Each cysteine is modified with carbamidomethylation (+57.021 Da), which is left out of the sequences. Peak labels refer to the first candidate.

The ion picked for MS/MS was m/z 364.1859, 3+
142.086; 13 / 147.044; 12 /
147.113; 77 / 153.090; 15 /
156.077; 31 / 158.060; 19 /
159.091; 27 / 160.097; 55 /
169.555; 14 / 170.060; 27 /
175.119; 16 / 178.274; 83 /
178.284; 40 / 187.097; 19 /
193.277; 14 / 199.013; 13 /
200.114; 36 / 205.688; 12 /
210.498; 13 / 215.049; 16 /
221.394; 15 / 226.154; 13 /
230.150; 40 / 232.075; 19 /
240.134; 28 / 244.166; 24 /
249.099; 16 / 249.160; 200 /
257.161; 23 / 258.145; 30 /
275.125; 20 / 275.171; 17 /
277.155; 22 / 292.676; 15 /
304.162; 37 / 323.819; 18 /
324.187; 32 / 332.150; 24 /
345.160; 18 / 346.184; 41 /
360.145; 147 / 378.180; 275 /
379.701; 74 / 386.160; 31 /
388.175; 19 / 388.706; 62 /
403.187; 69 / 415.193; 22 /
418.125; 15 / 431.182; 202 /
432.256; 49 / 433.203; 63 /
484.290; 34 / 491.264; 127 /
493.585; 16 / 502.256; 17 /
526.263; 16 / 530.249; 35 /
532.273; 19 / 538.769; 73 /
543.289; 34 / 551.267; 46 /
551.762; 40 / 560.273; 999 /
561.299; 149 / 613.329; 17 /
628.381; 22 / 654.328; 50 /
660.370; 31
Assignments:
- 147.11: y1 +K
- 432.26: y3 +ER
- 561.30: y4 +E
- 660.37: y5 +V
- 200.11: b1 +(+43.01)-R
- 360.15: b2 +C
- 431.18: b3 +A
- 530.25: b4 +V
- 543.29: y4-H2O
- 386.16: b6-NH3++
- 332.15: a2
- 403.19: a3
- 502.26: a4
- 415.19: internal EER
Candidate: (+43.01)-RCAVEERK
ID confidence: 0.85
Runners-up: none in contention
Mods: carbamylation on the N-terminus
Molecular formula: C42H75N17O15S
Backbone bonds with an ion: 6 of 7
Precursor neutral mass: 1089.536 Da

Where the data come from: The study's record names Homo sapiens and Mus musculus. Sample details: genotype: JMJD5 wild type. Protease: trypsin. Acquisition: HCD on Orbitrap Fusion Lumos.